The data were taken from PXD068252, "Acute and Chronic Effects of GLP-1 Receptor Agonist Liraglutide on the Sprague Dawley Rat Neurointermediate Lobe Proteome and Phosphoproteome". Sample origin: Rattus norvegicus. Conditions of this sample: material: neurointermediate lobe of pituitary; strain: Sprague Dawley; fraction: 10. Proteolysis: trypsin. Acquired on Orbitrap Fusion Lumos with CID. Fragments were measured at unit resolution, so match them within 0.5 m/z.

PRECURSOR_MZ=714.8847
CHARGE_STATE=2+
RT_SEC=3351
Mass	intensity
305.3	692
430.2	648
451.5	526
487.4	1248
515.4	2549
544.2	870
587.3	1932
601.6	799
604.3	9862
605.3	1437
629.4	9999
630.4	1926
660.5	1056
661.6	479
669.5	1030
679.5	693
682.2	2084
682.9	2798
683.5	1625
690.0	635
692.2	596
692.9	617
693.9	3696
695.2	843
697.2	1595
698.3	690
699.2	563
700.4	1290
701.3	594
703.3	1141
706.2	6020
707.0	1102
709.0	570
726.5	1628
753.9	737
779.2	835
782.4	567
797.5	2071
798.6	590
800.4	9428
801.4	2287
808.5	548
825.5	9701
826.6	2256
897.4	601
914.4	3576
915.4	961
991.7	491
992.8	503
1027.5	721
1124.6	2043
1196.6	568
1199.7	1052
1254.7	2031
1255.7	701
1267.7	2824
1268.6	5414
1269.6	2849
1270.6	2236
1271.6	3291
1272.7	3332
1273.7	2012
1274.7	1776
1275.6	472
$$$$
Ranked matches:
- [+304.2071]-PLNPVPGC[+57.0215]DR [0.99]
Precursor mass error: +2.3 ppm; Matched intensity: 57%; Backbone bonds with an ion: 6 of 9; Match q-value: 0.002; Taxon: Rattus norvegicus; Measured neutral mass: 1427.755 Da; Order not shown by the fragments: P6-D9
Peaks accounted for:
| m/z | ion |
|---|---|
| 487.4 | a2 |
| 515.4 | b2 |
| 587.3 | y5-NH3 |
| 601.6 | a3 |
| 604.3 | y5 |
| 605.3 | y5 M+1 |
| 629.4 | b3 |
| 630.4 | b3 M+1 |
| 703.3 | y6 |
| 706.2 | prec-H2O²⁺ |
| 726.5 | b4 |
| 782.4 | y7-H2O |
| 797.5 | a5 |
| 800.4 | y7 |
| 801.4 | y7 M+1 |
| 808.5 | b5-NH3 |
| 825.5 | b5 |
| 826.6 | b5 M+1 |
| 897.4 | y8-NH3 |
| 914.4 | y8 |
| 915.4 | y8 M+1 |
| 1027.5 | y9 |
| 1254.7 | b9 |
| 1255.7 | b9 M+1 |